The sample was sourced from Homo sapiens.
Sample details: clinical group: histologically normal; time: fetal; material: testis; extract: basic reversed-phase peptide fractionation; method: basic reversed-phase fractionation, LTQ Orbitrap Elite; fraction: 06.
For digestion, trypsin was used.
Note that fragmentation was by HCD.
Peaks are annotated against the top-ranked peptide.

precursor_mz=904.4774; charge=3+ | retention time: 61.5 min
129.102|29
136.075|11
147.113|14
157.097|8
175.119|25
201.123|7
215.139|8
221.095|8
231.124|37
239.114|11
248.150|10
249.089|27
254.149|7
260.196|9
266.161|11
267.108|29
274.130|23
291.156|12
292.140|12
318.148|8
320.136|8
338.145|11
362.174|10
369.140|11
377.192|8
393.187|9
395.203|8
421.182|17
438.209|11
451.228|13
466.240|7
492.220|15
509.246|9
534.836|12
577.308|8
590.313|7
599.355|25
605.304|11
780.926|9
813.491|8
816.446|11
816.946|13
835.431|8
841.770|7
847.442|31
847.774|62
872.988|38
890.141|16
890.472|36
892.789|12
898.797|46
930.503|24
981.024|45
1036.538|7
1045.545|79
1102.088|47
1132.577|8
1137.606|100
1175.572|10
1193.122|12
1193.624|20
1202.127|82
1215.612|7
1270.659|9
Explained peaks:
1137.606 y21^2
1202.127 y22^2
1045.545 y19^2
847.774 y23^3 iso1
1102.088 y20^2
898.797 precursor-NH3^3
981.024 y18^2
872.988 y16^2
847.442 y23^3
267.108 internal HE
599.355 y11^2
175.119 y1
930.503 y17^2
1193.624 y22-NH3^2
421.182 b3-NH3
492.220 b4-NH3
816.946 y15^2 iso1
451.228 internal HEAI
1193.122 y22-H2O^2
291.156 b2-H2O
534.836 y10^2
292.140 b2-NH3
239.114 internal HE-CO
438.209 b3
816.446 y15^2
136.075 immonium Y
338.145 internal HEA
605.304 b5-NH3
509.246 b4
1270.659 y23^2
780.926 y14^2
813.491 y8
320.136 internal HEA-H2O
1036.538 y19-H2O^2
Shortlist:
#1 [+43.0058]-KHEAIETDIAAYEERVQAVVAVAR, 99%
Mods: carbamylation on the N-terminus | Monoisotopic mass: 2710.4038 Da | Precursor mass error: +2.4 ppm | Intensity explained: 70% | Backbone bonds with an ion: 14 of 23 | From protein: Spectrin beta chain, non-erythrocytic 1 (SPTBN1, Q01082) | Position in protein: 463-486 | Observed mass: 2710.410 Da